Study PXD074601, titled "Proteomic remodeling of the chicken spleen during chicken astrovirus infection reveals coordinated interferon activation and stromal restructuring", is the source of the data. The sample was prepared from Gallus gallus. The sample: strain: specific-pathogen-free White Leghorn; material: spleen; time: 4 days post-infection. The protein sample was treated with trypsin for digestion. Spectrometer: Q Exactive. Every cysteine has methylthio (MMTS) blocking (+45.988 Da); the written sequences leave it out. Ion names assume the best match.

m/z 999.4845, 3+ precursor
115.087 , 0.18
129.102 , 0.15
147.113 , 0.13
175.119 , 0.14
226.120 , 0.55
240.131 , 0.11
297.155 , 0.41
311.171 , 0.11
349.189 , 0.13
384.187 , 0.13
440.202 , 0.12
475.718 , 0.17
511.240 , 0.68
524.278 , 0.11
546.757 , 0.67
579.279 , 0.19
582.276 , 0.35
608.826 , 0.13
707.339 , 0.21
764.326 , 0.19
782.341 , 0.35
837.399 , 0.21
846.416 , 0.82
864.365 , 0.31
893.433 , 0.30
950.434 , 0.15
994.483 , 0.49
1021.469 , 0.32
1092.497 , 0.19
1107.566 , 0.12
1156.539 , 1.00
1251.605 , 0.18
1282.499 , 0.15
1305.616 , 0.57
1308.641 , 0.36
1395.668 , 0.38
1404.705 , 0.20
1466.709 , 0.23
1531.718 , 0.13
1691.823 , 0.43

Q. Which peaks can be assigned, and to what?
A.
  129.10 y1-H2O
  147.11 y1
  226.12 b3
  297.16 internal QAP
  311.17 internal APAA
  349.19 y3
  384.19 internal PQAS
  579.28 y5
  707.34 y6
  764.33 b9-H2O
  782.34 b9
  837.40 y17-H2O²⁺
  846.42 y17²⁺
  893.43 y8
  950.43 b11
  994.48 y9
  1021.47 b12
  1092.50 b13
  1107.57 y10
  1251.61 y12
  1305.62 b16
  1308.64 y13
  1395.67 y14
  1466.71 y15
  1691.82 y17

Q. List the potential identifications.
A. AGPGGNEQAPAAAAAAPQASGGSITSVQTEAMK
Confidence in the match: confident, 99%

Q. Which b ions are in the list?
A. b3, b9, b11, b12, b13 and b16.

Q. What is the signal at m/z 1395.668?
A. That's y14 at m/z 1395.668, in other words the last 14 residues (SGGSITSVQTEAMK), charge 1+.